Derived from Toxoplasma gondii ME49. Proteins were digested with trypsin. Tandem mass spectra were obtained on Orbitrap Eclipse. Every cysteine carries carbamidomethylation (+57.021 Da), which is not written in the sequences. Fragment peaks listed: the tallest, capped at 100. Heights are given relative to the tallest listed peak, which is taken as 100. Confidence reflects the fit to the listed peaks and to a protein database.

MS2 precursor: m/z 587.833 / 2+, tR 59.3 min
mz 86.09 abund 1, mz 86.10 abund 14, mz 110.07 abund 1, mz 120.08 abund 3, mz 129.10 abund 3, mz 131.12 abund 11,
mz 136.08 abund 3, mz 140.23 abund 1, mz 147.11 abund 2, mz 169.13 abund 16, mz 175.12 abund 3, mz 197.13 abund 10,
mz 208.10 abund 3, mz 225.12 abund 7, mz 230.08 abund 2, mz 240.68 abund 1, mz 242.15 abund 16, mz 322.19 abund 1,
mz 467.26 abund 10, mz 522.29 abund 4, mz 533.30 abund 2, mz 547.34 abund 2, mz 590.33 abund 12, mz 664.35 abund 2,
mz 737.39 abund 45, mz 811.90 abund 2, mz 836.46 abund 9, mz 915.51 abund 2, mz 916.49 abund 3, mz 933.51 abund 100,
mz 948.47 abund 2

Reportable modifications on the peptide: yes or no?
No modification to report.

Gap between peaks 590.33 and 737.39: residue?
Subtraction gives 147.06, which matches the residue mass of phenylalanine (F) (147.07).

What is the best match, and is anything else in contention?
#1 LQPVFGGTSLR (prob. 99%)

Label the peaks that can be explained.
y9 at 933.51, y7 at 737.39, b2 at 242.15, internal PV-CO at 169.13, L/I immonium at 86.10, y6 at 590.33, y9++ at 467.26, internal PV at 197.13, y8 at 836.46, b2-NH3 at 225.12, y10-H2O++ at 522.29, y1 at 175.12, y9-NH3 at 916.49, F immonium at 120.08, y9-H2O at 915.51, y5 at 533.30

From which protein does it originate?
Transmembrane protein (TGME49_305270, S8GG18), residues 719 to 729.

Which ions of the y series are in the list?
y1, y5, y6, y7, y8 and y9.

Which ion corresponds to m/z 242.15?
Assignment for m/z 242.15: b2, i.e. the first 2 residues (LQ), charge 1+.

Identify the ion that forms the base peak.
The ion at m/z 933.51 is y9, corresponding to the last 9 residues (PVFGGTSLR), charge 1+.